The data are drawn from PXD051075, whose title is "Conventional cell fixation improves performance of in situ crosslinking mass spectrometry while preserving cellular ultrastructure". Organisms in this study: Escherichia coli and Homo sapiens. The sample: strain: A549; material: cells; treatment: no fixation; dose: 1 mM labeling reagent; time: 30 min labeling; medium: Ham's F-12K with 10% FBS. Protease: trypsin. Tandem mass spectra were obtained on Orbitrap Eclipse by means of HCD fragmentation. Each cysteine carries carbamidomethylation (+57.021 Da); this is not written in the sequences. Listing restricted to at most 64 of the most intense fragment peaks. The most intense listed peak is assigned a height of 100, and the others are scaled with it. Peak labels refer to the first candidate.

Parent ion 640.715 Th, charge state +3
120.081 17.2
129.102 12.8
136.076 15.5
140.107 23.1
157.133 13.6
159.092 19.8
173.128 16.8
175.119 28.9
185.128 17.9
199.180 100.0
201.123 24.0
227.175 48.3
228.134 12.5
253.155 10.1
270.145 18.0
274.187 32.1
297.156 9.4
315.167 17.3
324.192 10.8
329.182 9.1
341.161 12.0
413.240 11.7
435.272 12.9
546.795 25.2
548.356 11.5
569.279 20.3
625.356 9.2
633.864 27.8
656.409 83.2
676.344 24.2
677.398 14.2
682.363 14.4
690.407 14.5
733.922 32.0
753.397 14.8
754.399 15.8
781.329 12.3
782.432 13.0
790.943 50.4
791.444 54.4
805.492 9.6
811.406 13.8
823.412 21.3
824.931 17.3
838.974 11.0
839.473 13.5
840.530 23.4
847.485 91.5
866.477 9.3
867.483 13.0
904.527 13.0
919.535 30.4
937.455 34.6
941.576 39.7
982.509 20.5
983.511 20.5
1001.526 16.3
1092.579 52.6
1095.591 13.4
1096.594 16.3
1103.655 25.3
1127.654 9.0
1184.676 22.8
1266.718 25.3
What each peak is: imm. F at 120.081; imm. Y at 136.076; y1 at 175.119; a2 at 199.180; b2 at 227.175; int. INS-18 at 297.156; int. INS at 315.167; y3 at 435.272; y4 at 548.356; y9-17^2+ at 625.356; y9^2+ at 633.864; y5 at 677.398; y10^2+ at 690.407; y11^2+ at 733.922; y12-17^2+ at 782.432; y12^2+ at 790.943; y12^2+ M+1 at 791.444; y6 at 805.492; y13-17^2+ at 838.974; y13-17^2+ M+1 at 839.473; y13^2+ at 847.485; y7 at 919.535; y8 at 1103.655; y9 at 1266.718
Plausible peptides:
- LIINSLYK[Propionyl]NKEIFLR 0.90
PTMs: propionylation on K8
Elemental formula: C91H150N22O23
Share of listed intensity explained: 46%
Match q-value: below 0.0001
From protein: Endoplasmin (HSP90B1, P14625)
Position in protein: 88-102
Order not shown by the fragments: F13-L14